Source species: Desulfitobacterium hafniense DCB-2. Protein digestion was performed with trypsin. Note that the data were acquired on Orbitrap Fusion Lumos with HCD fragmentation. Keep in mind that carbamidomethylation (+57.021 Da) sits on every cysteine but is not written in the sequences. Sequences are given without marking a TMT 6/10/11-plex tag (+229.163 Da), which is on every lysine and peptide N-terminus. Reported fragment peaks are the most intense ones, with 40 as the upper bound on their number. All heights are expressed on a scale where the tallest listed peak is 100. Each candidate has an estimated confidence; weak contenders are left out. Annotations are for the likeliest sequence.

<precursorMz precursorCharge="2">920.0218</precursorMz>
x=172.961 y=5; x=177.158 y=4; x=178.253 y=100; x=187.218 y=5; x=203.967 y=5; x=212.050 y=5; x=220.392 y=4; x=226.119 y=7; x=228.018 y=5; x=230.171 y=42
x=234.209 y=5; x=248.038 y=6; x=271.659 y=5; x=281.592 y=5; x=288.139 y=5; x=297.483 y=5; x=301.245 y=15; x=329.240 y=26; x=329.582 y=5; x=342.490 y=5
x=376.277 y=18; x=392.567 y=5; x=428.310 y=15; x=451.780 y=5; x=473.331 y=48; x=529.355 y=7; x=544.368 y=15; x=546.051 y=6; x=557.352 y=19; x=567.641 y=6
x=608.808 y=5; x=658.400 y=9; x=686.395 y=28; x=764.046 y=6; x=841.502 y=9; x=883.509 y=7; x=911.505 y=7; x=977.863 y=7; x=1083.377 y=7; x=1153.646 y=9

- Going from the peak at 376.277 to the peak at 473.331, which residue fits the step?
  Between the peaks lies a gap of 97.054, matching proline (P), for which the residue mass is 97.053.

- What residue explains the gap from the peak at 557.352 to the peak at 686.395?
  Difference 129.043, in line with glutamate (E) (residue mass 129.043).

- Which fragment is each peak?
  [(473.331, "y2"), (230.171, "cleaved tag"), (686.395, "b4"), (329.240, "b1"), (557.352, "b3"), (376.277, "y1"), (544.368, "y3"), (301.245, "a1"), (428.310, "b2"), (841.502, "y6"), (658.400, "a4"), (1153.646, "y9"), (529.355, "a3"), (883.509, "a6"), (226.119, "internal-PQ"), (911.505, "b6")]

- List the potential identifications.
  VVQ(deam)EPQSPAEAPK
Reliability: 99%

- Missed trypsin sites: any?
  Zero.